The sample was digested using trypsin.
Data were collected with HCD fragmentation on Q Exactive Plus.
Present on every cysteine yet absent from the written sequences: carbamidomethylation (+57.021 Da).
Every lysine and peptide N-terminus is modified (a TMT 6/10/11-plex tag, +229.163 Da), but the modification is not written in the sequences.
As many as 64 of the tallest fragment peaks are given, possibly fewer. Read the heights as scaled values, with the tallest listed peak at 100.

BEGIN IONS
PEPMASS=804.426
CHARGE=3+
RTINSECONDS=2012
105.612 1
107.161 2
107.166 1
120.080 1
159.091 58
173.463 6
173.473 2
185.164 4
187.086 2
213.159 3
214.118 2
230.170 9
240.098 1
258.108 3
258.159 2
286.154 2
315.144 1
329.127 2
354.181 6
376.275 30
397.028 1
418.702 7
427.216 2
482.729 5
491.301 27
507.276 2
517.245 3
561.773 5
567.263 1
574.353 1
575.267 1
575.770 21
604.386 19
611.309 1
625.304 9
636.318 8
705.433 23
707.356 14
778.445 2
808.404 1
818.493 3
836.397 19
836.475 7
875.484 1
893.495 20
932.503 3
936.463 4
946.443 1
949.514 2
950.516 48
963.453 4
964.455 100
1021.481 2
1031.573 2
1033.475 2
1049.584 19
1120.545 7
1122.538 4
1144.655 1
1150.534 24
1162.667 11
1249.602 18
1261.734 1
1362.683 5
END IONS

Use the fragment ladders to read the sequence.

The neutral mass of the precursor (m/z 804.426, 3+) is 2410.256 Da.

y series, C-terminal residue first, counted from water plus a proton (19.018):
y1 376.275: +357.257 = K(+229.16)
y2 491.301: +115.026 = D
y3 604.386: +113.085 = L/I
y4 705.433: +101.047 = T
y5 836.475: +131.042 = M
y6 893.495: +57.020 = G
y7 950.516: +57.021 = G
y8 1049.584: +99.068 = V
y9 1162.667: +113.083 = L/I
y10 1261.734: +99.067 = V
From: last y ion; to: whole peptide (MH+); difference: 1149.53 = a gap that this step does not resolve

Here is the b series, read from the N-terminus and starting from a proton (1.007):
b2 507.276: +506.269 = a mass that would fit N + Y, after taking off the terminal +229.16
b3 636.318: +129.042 = E
b4 707.356: +71.038 = A
b5 836.397: +129.041 = E
b6 964.455: +128.058 = Q
b7 1150.534: +186.079 = W
b8 1249.602: +99.068 = V
b9 1362.683: +113.081 = L/I

Putting the steps together: [gap 506.269]EAEQWVLVGGMTLDK. This is not a full sequence. Read L as L or I.

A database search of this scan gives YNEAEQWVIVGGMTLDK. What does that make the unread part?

506.269 Da is [TMT6plex]-YN, whose residues add up to 506.269.
The whole peptide comes to 2410.261 Da, against 2410.256 measured.

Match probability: 0.99
Matched peaks:
376.275 → y1
491.301 → y2
604.386 → y3
705.433 → y4
836.475 → y5
893.495 → y6
950.516 → y7
1049.584 → y8
1162.667 → y9
1261.734 → y10
507.276 → b2
636.318 → b3
707.356 → b4
836.397 → b5
964.455 → b6
1150.534 → b7
1249.602 → b8
1362.683 → b9
875.484 → y6-H2O
932.503 → y7-H2O
1031.573 → y8-H2O
1144.655 → y9-H2O
946.443 → b6-H2O
808.404 → a5
936.463 → a6
1122.538 → a7
185.164 → int(VI-CO)
213.159 → int(VI)
214.118 → int(VGG)
240.098 → int(EQ-H2O)
258.108 → int(EQ)
258.159 → int(WV-CO)
286.154 → int(WV)
315.144 → int(QW)
159.091 → immonium W
230.170 → whole tag